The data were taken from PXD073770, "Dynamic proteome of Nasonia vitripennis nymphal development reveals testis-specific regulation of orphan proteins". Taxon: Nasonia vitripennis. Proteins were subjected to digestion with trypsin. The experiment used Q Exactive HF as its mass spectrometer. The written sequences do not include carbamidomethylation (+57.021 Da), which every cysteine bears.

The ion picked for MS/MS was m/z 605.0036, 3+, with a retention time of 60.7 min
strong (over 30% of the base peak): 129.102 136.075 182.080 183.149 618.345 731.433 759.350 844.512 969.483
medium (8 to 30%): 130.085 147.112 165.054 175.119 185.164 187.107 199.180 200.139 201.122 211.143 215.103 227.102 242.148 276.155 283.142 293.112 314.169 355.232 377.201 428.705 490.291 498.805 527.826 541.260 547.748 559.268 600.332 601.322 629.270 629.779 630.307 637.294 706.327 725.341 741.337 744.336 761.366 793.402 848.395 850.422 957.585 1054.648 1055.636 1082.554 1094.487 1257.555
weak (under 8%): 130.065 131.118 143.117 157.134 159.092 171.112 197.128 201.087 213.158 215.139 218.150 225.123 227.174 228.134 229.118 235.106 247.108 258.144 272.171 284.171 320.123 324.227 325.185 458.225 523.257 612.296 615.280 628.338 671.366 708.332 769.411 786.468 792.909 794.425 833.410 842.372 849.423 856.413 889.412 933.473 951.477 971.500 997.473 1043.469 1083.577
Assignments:
129.102,y1-H2O
130.085,y1-NH3
147.112,y1
183.149,int(PI-CO)
197.128,int(IT-H2O)
199.180,int(II-CO)
200.139,b2
201.087,int(AE)
211.143,int(PI)
215.139,int(IT)
227.102,int(EP)
227.174,int(II)
242.148,int(IQ)
258.144,y2-H2O
276.155,y2
324.227,int(PII)
355.232,int(IIQ)
377.201,y3
428.705,b8 2+
458.225,b4
490.291,y4
527.826,y9 2+
541.260,b5-H2O
559.268,b5
600.332,y5-H2O
601.322,y5-NH3
612.296,b6-H2O
618.345,y5
630.307,b6
731.433,y6
741.337,b7-H2O
759.350,b7
844.512,y7
856.413,b8
951.477,b9-H2O
957.585,y8
969.483,b9
1054.648,y9
1082.554,b10
Proposed peptides:
#1 KAEETAEPIIIQITEK (prob. 99%)
Chemical formula: C80H137N19O28
Calculated mass: 1811.9880 Da
Bond coverage: 13 of 15
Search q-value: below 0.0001
Source protein: Fatty acid synthase (100121447, A0A7M7GC03)
Measured neutral mass: 1811.989 Da
Residues whose order the peaks leave open: K1-A2
Probable co-eluting peptide: DVVVYHHDEYFTEY (3+, m/z 605.93): y1 182.080, b2 215.103, b3 314.169, b7 850.422, b9 1094.487, b10 1257.555